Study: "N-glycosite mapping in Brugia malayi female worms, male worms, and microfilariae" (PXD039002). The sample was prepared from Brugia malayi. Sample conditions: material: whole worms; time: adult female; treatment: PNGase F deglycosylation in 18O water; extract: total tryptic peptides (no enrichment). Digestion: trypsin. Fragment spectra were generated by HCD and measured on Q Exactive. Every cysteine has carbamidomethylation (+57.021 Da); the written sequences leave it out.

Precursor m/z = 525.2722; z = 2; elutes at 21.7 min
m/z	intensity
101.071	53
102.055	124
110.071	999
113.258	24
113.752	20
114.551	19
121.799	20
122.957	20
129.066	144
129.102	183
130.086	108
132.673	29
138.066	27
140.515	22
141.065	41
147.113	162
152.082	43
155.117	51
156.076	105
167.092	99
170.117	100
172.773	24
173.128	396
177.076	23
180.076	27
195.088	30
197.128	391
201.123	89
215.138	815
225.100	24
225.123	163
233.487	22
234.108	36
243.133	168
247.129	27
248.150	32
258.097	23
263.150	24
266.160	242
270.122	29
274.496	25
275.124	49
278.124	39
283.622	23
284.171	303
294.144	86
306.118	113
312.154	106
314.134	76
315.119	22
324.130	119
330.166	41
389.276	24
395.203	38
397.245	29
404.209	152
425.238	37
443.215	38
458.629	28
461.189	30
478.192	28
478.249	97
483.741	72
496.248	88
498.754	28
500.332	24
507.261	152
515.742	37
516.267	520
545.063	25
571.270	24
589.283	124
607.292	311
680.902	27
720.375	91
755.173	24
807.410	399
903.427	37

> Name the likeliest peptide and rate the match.
  ELSIEGHHK (0.99)

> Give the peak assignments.
ion	m/z
a1	102.055
H immonium	110.071
y1-H2O	129.102
y1-NH3	130.086
y1	147.113
internal GH-CO	167.092
internal LS-CO	173.128
internal GH	195.088
internal LS	201.123
a2	215.138
b2-H2O	225.123
b2	243.133
internal HH-CO	247.129
y2-H2O	266.160
internal HH	275.124
y2	284.171
internal EGH-H2O	306.118
b3-H2O	312.154
internal EGH	324.130
b3	330.166
y7-H2O++	395.203
y7++	404.209
b4-H2O	425.238
b8-H2O++	443.215
internal EGHH	461.189
y4	478.249
parent-H2O++	516.267
y5-H2O	589.283
y5	607.292
y6	720.375
y7	807.410
b8	903.427

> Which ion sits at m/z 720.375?
Peak m/z 720.375 -> y6: the last 6 residues (IEGHHK), charge 1+.

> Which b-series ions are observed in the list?
b2, b3 and b8.

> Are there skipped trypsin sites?
There are none.